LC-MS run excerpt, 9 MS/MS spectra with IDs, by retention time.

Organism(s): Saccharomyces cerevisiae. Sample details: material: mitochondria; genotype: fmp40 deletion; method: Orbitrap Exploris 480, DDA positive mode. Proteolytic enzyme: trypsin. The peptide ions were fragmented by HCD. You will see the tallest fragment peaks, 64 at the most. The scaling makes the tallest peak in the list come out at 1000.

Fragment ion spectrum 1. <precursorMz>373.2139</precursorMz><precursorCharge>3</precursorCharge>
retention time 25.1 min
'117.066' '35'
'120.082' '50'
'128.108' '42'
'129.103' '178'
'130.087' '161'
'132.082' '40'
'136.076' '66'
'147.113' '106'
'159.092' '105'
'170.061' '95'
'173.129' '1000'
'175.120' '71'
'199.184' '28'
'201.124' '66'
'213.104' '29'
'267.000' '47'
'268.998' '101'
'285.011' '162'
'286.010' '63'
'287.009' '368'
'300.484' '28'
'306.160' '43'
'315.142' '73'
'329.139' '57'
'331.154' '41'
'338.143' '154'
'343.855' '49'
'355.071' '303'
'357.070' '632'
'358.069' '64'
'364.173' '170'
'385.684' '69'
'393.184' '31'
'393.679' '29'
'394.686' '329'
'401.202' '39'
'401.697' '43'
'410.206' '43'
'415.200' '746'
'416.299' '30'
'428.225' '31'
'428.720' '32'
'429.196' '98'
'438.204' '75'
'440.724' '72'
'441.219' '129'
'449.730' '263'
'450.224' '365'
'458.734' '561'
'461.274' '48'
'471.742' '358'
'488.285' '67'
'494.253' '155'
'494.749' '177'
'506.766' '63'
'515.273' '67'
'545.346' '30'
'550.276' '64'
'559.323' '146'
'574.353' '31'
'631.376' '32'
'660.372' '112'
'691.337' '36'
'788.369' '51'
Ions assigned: 147.113 y1+, 416.299 y3+, 545.346 y4+, 660.372 y5+, 129.103 y1-H2O+, 130.087 y1-NH3+, 117.066 a2+
Peptide call: GSLSIDEIRK, probability 0.90

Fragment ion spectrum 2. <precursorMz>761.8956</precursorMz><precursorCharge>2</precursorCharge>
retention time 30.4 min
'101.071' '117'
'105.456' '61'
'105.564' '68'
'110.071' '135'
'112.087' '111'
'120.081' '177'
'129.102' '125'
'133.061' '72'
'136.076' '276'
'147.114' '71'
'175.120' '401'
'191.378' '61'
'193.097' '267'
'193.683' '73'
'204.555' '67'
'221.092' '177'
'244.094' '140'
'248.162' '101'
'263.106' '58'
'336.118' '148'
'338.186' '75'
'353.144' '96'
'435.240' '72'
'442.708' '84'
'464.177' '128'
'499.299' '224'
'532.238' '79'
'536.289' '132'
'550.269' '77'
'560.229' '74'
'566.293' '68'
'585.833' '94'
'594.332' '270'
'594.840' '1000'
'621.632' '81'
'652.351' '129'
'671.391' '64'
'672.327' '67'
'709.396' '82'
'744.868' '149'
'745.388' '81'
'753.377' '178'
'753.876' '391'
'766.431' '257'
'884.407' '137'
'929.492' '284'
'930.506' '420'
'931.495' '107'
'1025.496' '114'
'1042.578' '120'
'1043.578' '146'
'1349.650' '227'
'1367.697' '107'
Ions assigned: 175.120 y1+, 499.299 y4+, 594.332 y10++, 221.092 b2+, 336.118 b3+, 464.177 b4+, 766.431 y7-NH3+, 929.492 y8-NH3+, 1042.578 y9-NH3+, 560.229 b5-NH3+, 193.097 a2+, 753.377 parent-NH3++, 101.071 Q immonium, 112.087 R-NH3 immonium, 136.076 Y immonium, 1043.578 y9-NH3+ isotope
Peptide call: GYDQLYGARPLNR, probability 0.90

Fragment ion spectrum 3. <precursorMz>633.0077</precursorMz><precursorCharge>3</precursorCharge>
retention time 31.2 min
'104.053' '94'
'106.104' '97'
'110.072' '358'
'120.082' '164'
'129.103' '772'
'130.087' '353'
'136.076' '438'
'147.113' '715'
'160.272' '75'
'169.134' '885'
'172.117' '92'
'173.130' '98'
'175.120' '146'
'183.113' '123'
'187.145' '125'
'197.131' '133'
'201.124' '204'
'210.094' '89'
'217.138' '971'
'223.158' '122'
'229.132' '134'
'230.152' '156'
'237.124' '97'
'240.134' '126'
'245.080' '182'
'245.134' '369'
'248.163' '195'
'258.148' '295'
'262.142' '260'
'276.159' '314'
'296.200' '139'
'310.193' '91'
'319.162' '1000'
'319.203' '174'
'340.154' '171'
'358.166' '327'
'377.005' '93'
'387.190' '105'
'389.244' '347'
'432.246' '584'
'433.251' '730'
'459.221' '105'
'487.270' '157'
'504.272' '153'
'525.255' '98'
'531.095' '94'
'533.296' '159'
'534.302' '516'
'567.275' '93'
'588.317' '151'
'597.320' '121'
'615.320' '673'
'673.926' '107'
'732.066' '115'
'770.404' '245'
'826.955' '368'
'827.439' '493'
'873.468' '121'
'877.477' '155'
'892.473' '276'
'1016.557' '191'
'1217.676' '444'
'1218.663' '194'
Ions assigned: 147.113 y1+, 248.163 y2+, 319.203 y3+, 877.477 y9+, 1217.676 y12+, 770.404 y15++, 826.955 y16++, 892.473 y17++, 245.134 b2+, 129.103 y1-H2O+, 130.087 y1-NH3+, 230.152 y2-H2O+, 217.138 a2+, 433.251 int(FLAT), 104.053 M immonium, 110.072 H immonium, 120.082 F immonium
Peptide call: IMLANHPDKGGSPFLATK, probability 0.90

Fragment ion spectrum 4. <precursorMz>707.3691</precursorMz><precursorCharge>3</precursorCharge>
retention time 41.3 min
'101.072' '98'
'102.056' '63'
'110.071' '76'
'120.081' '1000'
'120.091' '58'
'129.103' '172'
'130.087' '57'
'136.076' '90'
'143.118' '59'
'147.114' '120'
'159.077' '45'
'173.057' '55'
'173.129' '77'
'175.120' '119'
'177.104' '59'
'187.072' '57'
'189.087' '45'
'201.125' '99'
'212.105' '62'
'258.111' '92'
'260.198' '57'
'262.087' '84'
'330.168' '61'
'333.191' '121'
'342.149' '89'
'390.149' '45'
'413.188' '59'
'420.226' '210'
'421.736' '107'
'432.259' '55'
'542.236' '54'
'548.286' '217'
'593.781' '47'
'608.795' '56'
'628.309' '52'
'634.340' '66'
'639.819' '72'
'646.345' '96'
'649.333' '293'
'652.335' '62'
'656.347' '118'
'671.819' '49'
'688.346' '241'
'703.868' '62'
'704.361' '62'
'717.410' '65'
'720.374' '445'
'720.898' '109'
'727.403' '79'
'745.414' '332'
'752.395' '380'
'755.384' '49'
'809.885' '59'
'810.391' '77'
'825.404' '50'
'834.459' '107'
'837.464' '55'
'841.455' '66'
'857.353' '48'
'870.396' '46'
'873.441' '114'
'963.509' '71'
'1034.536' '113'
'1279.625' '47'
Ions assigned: 147.114 y1+, 260.198 y2+, 745.414 y7+, 639.819 y11++, 703.868 y12++, 752.395 y13++, 421.736 b8++, 688.346 b12++, 810.391 b14++, 129.103 y1-H2O+, 130.087 y1-NH3+, 727.403 y7-H2O+, 101.072 Q immonium, 102.056 E immonium, 136.076 Y immonium
Peptide call: MSAQKAPKWYPSEDVAALK, probability 0.90

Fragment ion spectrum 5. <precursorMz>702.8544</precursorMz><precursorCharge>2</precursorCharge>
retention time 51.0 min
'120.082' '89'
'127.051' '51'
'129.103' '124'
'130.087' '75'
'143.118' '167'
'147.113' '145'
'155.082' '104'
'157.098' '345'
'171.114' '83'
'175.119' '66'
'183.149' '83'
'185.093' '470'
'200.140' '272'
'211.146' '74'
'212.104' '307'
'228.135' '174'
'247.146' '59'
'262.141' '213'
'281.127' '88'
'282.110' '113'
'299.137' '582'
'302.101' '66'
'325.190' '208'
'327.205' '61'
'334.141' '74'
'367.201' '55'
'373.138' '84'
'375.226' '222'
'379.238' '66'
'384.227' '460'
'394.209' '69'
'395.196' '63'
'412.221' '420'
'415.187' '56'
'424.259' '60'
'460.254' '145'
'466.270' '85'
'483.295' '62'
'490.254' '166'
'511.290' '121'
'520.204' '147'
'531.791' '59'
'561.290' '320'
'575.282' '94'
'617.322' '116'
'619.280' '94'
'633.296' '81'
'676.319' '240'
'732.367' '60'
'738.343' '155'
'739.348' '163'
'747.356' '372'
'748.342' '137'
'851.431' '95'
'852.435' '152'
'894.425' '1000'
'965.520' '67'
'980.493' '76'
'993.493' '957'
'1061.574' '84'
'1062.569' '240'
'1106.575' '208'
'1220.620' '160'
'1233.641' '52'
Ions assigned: 147.113 y1+, 262.141 y2+, 375.226 y3+, 490.254 y4+, 561.290 y5+, 676.319 y6+, 747.356 y7+, 894.425 y8+, 993.493 y9+, 1106.575 y10+, 1220.620 y11+, 185.093 b2+, 299.137 b3+, 412.221 b4+, 511.290 b5+, 129.103 y1-H2O+, 130.087 y1-NH3+, 281.127 b3-H2O+, 282.110 b3-NH3+, 394.209 b4-H2O+, 395.196 b4-NH3+, 157.098 a2+, 384.227 a4+, 483.295 a5+, 212.104 int(PN), 247.146 int(VF), 302.101 int(DAD), 325.190 int(PNI), 327.205 int(NIV), 334.141 int(FAD), 373.138 int(ADAD), 415.187 int(DADL), 424.259 int(PNIV), 120.082 F immonium
Peptide call: SPNIVFADADLDK, probability 0.99
Likely also present: GLGNPLLYDGVER (2+, m/z 701.87): 171.114 b2+, 175.119 y1+, 228.135 b3+, 460.254 y4+, 575.282 y5+, 738.343 y6+, 851.431 y7+, 1061.574 y9+

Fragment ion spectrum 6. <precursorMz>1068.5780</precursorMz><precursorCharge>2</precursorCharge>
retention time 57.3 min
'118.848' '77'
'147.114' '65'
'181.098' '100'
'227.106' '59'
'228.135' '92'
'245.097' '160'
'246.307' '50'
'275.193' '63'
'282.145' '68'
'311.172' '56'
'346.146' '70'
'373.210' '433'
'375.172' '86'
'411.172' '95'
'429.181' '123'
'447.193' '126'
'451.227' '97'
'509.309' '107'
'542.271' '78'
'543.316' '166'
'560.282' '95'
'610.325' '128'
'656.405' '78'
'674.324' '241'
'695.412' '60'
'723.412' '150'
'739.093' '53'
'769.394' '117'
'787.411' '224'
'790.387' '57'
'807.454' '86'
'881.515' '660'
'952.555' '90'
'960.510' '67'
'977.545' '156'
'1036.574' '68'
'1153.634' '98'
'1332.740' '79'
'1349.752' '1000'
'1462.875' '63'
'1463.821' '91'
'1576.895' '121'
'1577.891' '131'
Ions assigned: 147.114 y1+, 373.210 y3+, 543.316 y5+, 656.405 y6+, 881.515 y9+, 952.555 y10+, 1153.634 y12+, 1349.752 y14+, 1576.895 y16+, 245.097 b2+, 346.146 b3+, 447.193 b4+, 560.282 b5+, 674.324 b6+, 787.411 b7+, 1332.740 y14-NH3+, 723.412 y15-NH3++, 181.098 b2-CH4SO+, 282.145 b3-CH4SO+, 429.181 b4-H2O+, 542.271 b5-H2O+, 610.325 b6-CH4SO+, 769.394 b7-H2O+, 227.106 int(PE), 228.135 int(IN), 311.172 int(PVN), 509.309 int(PGALGL), 1577.891 y16+ isotope
Peptide call: M[Oxidation]PTTINIPVNSAPGALGLPEK, probability 0.99

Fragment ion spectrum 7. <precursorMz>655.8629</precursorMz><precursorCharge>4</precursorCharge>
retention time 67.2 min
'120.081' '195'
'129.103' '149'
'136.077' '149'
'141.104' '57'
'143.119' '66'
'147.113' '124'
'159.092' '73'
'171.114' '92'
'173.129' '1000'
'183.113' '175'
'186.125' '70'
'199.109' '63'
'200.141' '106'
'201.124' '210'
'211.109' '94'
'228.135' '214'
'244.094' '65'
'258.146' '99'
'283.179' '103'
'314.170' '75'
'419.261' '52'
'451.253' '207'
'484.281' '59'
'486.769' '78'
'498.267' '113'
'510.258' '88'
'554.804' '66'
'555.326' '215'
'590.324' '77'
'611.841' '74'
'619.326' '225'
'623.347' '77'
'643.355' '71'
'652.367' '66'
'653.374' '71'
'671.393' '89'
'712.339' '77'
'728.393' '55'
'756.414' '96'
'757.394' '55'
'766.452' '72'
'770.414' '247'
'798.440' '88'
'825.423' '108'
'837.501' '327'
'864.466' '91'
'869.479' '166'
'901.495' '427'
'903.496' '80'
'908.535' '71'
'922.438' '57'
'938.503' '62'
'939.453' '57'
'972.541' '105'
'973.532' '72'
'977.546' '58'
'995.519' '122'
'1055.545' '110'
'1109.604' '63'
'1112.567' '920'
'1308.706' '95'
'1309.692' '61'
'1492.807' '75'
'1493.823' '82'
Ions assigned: 619.326 y5+, 901.495 y8+, 451.253 y8++, 972.541 y9+, 486.769 y9++, 643.355 y12++, 728.393 y14++, 798.440 y22+++, 228.135 b2+, 939.453 b8+, 555.326 y5-CH4SO+, 837.501 y8-CH4SO+, 908.535 y9-CH4SO+, 211.109 b2-NH3+, 922.438 b8-NH3+, 200.141 a2+, 283.179 int(PGK), 314.170 int(LAE)
Peptide call: INPDDRIDILGLAELAPGKPVTM[Oxidation]R, probability 0.90

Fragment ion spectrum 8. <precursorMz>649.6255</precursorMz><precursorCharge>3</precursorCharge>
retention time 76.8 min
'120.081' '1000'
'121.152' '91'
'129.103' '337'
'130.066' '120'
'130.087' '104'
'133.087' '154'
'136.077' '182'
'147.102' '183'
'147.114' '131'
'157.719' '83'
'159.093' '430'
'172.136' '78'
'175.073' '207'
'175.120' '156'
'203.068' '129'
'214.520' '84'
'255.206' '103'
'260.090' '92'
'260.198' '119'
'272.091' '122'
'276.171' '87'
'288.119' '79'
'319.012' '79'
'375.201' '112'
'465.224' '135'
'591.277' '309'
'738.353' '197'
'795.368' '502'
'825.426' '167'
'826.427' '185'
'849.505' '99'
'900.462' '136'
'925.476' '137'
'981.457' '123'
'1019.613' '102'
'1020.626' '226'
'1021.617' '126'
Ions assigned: 175.120 y1+, 375.201 y3+, 591.277 y5+, 738.353 y6+, 795.368 y7+, 981.457 y8+, 203.068 b2+, 272.091 b3-H2O+, 175.073 a2+, 288.119 int(SEA), 120.081 F immonium, 159.093 W immonium
Peptide call: DSSSQSIFNWGFSEAER, probability 0.90

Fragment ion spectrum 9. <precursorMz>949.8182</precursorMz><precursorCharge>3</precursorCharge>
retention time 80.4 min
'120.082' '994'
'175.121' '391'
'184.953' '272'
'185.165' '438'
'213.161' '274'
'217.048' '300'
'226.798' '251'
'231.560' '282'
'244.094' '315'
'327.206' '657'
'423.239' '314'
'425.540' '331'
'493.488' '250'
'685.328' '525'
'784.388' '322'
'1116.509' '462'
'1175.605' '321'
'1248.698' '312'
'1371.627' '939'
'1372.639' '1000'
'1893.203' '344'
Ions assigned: 175.121 y1+, 423.239 y3+, 685.328 y5+, 1116.509 y9+, 1371.627 y12+, 213.161 b2+, 327.206 b3+, 185.165 a2+, 120.082 F immonium, 1372.639 y12+ isotope
Peptide call: LVNIGFKEIEVSFPSASQTDFDFTR, probability 0.90